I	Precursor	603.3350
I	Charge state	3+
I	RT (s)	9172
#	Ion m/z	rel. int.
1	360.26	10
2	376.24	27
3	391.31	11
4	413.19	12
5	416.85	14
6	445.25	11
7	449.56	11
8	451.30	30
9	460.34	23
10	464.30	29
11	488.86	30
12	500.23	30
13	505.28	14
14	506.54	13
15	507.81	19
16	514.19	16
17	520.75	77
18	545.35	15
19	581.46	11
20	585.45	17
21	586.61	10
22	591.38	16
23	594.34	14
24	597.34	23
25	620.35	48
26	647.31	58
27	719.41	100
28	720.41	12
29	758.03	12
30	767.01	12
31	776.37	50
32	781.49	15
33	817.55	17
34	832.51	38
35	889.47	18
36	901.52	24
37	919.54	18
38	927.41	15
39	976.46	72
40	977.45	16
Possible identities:
  [+229.1629]-LYNVISLEFSHTR (prob. 99%)
Modifications: a TMT 6/10/11-plex tag on the N-terminus
Chemical formula: C80[13C]4H131N20[15N]O23
Mass error: +0.0 ppm
Share of listed intensity explained: 69%
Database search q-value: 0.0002
Order taken from the database: L1-N3
Peak identities: {"413.19": "y3", "445.25": "y7^2+", "451.30": "b6-H2O^2+", "460.34": "b6^2+", "488.86": "y8^2+", "500.23": "y4", "507.81": "b7-H2O^2+", "545.35": "y9^2+", "581.46": "b8^2+", "597.34": "prec-H2O^3+", "620.35": "b3", "647.31": "y5", "719.41": "b4", "720.41": "b4 iso1", "758.03": "b11-H2O^2+", "767.01": "b11^2+", "776.37": "y6", "817.55": "b12^2+", "832.51": "b5", "889.47": "y7", "901.52": "b6-H2O", "919.54": "b6", "976.46": "y8", "977.45": "y8 iso1"}

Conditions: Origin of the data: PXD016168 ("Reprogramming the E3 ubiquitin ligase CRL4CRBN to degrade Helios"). Organism of origin: Homo sapiens. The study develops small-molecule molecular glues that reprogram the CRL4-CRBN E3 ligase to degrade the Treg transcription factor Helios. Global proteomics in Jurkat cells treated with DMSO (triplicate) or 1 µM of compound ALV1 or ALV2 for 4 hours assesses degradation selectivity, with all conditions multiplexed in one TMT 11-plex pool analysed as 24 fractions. The sample: run type: fraction series; strain: Jurkat; material: cells; health: T-cell acute lymphoblastic leukemia cell line; time: 4 hours; tmt channels: vehicle (DMSO) x3, ALV1 1 µM, ALV2 1 µM; fraction: 5. Digestion was done with trypsin. Instrument used: Orbitrap Fusion Lumos. Fragmentation used: CID. Fragments were measured at unit resolution, so match them within 0.5 m/z.